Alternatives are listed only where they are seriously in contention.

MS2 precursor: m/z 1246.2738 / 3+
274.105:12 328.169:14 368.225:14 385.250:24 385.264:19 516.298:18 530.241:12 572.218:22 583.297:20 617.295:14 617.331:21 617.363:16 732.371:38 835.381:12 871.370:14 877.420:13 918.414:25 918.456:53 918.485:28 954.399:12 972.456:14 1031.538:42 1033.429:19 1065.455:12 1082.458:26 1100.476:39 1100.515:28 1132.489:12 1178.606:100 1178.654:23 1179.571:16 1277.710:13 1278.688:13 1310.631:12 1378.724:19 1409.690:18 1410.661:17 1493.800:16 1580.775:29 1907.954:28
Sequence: VNENDPTTTQPLVSADFPVMSDTVFIWDTMPLR
Confidence: strong
PTMs: none
Calculated monoisotopic mass: 3735.7800 Da
Bonds covered: 13 of 32
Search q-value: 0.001
Neutral mass: 3735.800 Da
Residues whose order the peaks leave open: V1-T8, T9-Q10, P11-L12, S14-F17, P18-M20, S21-D22, T23-V24, D28-T29, P31-R33
Peak labels:
274.105,int(SAD)
328.169,int(PVM)
368.225,y(3)-NH3
385.250,y(3)
516.298,y(4)
732.371,y(6)
871.370,b(8)
918.456,y(7)
954.399,b(9)-H2O
1031.538,y(8)
1082.458,b(10)-H2O
1100.476,b(10)
1178.606,y(9)
1310.631,b(12)
1378.724,y(11)
1409.690,b(13)
1580.775,y(13)
1907.954,y(16)

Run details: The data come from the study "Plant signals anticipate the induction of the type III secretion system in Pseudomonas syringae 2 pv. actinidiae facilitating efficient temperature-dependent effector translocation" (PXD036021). Taxon: Pseudomonas syringae. Sample conditions: material: culture supernatant (secretome); medium: hrp-inducing minimal medium (HIM). The digestion used trypsin. MS used: TripleTOF 5600.